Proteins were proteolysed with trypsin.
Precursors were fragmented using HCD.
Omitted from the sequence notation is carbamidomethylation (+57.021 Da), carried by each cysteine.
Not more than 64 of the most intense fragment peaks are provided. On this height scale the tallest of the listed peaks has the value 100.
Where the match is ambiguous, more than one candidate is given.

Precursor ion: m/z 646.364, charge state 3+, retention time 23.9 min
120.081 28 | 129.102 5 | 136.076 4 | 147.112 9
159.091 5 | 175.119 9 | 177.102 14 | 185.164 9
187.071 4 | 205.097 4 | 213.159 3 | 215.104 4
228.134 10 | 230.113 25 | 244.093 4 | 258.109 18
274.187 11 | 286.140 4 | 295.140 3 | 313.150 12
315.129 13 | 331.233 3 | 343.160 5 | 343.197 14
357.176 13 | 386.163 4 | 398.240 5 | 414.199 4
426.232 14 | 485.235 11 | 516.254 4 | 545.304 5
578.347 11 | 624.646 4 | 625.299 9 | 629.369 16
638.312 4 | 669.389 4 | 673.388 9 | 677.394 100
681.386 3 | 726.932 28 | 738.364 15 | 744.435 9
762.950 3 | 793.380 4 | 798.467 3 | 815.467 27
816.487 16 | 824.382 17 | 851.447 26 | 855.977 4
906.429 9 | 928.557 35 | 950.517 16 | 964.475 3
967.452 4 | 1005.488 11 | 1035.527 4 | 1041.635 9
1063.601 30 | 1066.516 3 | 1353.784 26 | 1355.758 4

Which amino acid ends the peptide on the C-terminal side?
Arginine, R.

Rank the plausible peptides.
GAVDAAVPTNIIAAKAAEVR
Confidence in the match: firm

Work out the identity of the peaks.
- y1, 175.119
- internal DA, 187.071
- internal VD, 215.104
- b3, 228.134
- internal DAA, 258.109
- y2, 274.187
- internal AVD, 286.140
- internal PTN-H2O, 295.140
- internal PTN, 313.150
- b4, 343.160
- internal AVDA, 357.176
- b5, 414.199
- internal PTNI, 426.232
- b6, 485.235
- y5, 545.304
- y11(2+), 578.347
- y13(2+), 677.394
- y14(2+), 726.932
- y7, 744.435
- y8, 815.467
- y9, 928.557
- y10, 1041.635
- y13, 1353.784

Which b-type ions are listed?
b3, b4, b5 and b6.

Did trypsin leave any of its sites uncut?
1 missed, following K15.

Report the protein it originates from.
V-type proton ATPase subunit H (ATP6V1H, Q9UI12), residues 8 to 27.